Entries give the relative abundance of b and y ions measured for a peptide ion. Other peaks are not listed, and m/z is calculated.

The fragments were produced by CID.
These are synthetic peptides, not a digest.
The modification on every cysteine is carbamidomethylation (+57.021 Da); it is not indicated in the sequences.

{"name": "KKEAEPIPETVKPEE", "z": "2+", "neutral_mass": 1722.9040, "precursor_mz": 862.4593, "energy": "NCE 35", "masses": [257.197, 277.103, 374.156, 386.240, 416.208, 457.277, 464.735, 502.251, 562.303, 586.320, 601.319, 611.838, 634.324, 675.885, 683.372, 702.367, 724.411, 734.364, 788.933, 796.456, 798.412, 893.509, 928.462, 1022.552, 1041.546, 1123.599, 1138.599, 1222.668, 1267.642, 1338.679, 1350.763, 1467.721, 1576.858, 1595.816], "heights": [1.1, 1.6, 41.6, 2.2, 0.3, 3.7, 0.2, 17.9, 0.9, 36.2, 3.4, 2.8, 1.0, 7.9, 2.4, 8.7, 6.4, 0.7, 41.0, 70.2, 42.8, 1.8, 69.7, 15.0, 1.3, 7.7, 71.0, 48.9, 5.7, 11.0, 100.0, 13.6, 0.6, 1.3], "ann": ["b2", "y2", "y3", "b3", "y7(2+)", "b4", "y8(2+)", "y4", "b10(2+)", "b5", "y5", "b11(2+)", "y11(2+)", "b12(2+)", "b6", "y6", "b13(2+)", "y13(2+)", "b14(2+)", "b7", "y14(2+)", "b8", "y8", "b9", "y9", "b10", "y10", "b11", "y11", "y12", "b12", "y13", "b14", "y14"]}

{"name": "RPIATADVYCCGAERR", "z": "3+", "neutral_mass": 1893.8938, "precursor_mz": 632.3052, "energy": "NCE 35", "masses": [254.161, 266.154, 270.169, 305.687, 331.220, 363.201, 367.245, 374.680, 412.735, 438.282, 454.695, 460.263, 494.267, 531.300, 536.227, 539.330, 574.282, 585.761, 588.321, 610.367, 643.274, 654.297, 678.793, 682.808, 718.326, 725.394, 729.317, 748.352, 764.835, 782.848, 821.377, 824.462, 860.898, 869.904, 908.383, 987.526, 1071.446, 1147.556, 1170.514, 1307.587, 1435.646, 1564.688], "heights": [2.6, 1.5, 1.0, 0.3, 4.0, 1.0, 1.9, 2.0, 2.8, 3.9, 6.1, 3.7, 2.2, 4.5, 6.8, 7.8, 7.3, 100.0, 15.7, 36.8, 2.9, 1.3, 2.2, 1.7, 4.2, 48.3, 3.0, 2.2, 6.2, 4.1, 10.5, 16.2, 10.3, 64.3, 2.4, 6.4, 0.8, 1.1, 1.0, 0.4, 0.4, 6.2], "ann": ["b2", "y4(2+)", "b5(2+)", "b6(2+)", "y2", "b7(2+)", "b3", "y6(2+)", "b8(2+)", "b4", "y7(2+)", "y3", "b9(2+)", "y4", "y8(2+)", "b5", "b10(2+)", "y9(2+)", "y5", "b6", "y10(2+)", "b11(2+)", "y11(2+)", "b12(2+)", "b13(2+)", "b7", "y12(2+)", "y6", "y13(2+)", "b14(2+)", "y14(2+)", "b8", "b15(2+)", "y15(2+)", "y7", "b9", "y8", "b10", "y9", "b11", "b13", "b14"]}

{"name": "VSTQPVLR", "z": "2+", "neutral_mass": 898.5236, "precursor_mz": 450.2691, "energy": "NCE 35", "masses": [175.119, 187.108, 242.666, 288.155, 288.203, 306.695, 357.219, 387.271, 400.735, 416.214, 484.324, 513.267, 612.335, 612.383, 713.430, 725.419, 800.462], "heights": [5.6, 10.4, 1.0, 4.9, 4.9, 0.8, 54.6, 1.5, 4.8, 24.4, 100.0, 0.8, 16.9, 16.9, 35.9, 6.5, 8.0], "ann": ["y1", "b2", "y4(2+)", "b3", "y2", "y5(2+)", "y6(2+)", "y3", "y7(2+)", "b4", "y4", "b5", "b6", "y5", "y6", "b7", "y7"]}

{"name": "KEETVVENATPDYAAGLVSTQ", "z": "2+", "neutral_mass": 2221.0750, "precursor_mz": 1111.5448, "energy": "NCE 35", "masses": [335.156, 387.187, 434.225, 488.235, 547.309, 551.275, 587.304, 604.330, 657.315, 675.367, 686.372, 738.846, 746.404, 774.365, 809.883, 815.415, 838.394, 894.936, 909.468, 929.457, 944.470, 987.986, 1000.495, 1024.495, 1101.542, 1121.547, 1198.595, 1222.595, 1293.632, 1313.622, 1407.675, 1476.685, 1536.718, 1547.722, 1618.760, 1635.786, 1675.781, 1734.854, 1788.865, 1835.902, 1887.933, 1964.945, 1974.965], "heights": [3.0, 2.4, 9.9, 3.8, 5.4, 1.7, 19.9, 10.5, 2.0, 23.4, 31.8, 1.2, 19.8, 2.9, 2.7, 34.4, 9.1, 29.7, 18.5, 25.4, 53.0, 7.1, 88.2, 4.2, 100.0, 83.7, 3.4, 69.1, 14.9, 19.2, 24.6, 27.6, 23.8, 36.0, 30.7, 15.1, 6.4, 1.8, 26.9, 2.8, 26.7, 0.7, 3.7], "ann": ["y3", "b3", "y4", "b4", "y5", "b10(2+)", "b5", "y6", "b12(2+)", "y7", "b6", "b13(2+)", "y8", "b14(2+)", "b15(2+)", "b7", "b16(2+)", "b17(2+)", "y9", "b8", "b18(2+)", "b19(2+)", "b9", "y10", "b10", "y11", "b11", "y12", "y13", "b12", "y14", "b13", "y15", "b14", "b15", "y16", "b16", "y17", "b17", "y18", "b18", "y19", "b19"]}

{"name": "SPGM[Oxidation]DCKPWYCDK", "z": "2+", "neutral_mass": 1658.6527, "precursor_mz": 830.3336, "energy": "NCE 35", "masses": [242.114, 262.140, 389.149, 396.654, 422.170, 434.687, 445.181, 504.176, 538.220, 578.749, 585.234, 636.263, 664.207, 709.781, 738.291, 757.281, 771.313, 786.818, 792.302, 868.366, 889.354, 996.461, 1075.434, 1156.491, 1238.497, 1271.518, 1398.528, 1418.554, 1475.575, 1513.554], "heights": [1.3, 6.4, 6.8, 0.6, 21.0, 2.2, 3.9, 21.8, 1.4, 9.0, 24.8, 4.3, 4.0, 30.4, 100.0, 42.2, 14.8, 52.2, 42.4, 92.7, 2.6, 8.5, 13.6, 57.7, 16.1, 13.3, 3.0, 1.2, 2.9, 8.3], "ann": ["b3", "y2", "b4", "b7(2+)", "y3", "y6(2+)", "b8(2+)", "b5", "b9(2+)", "y8(2+)", "y4", "y9(2+)", "b6", "y10(2+)", "y11(2+)", "b12(2+)", "y5", "y12(2+)", "b7", "y6", "b8", "y7", "b9", "y8", "b10", "y9", "b11", "y10", "y11", "b12"]}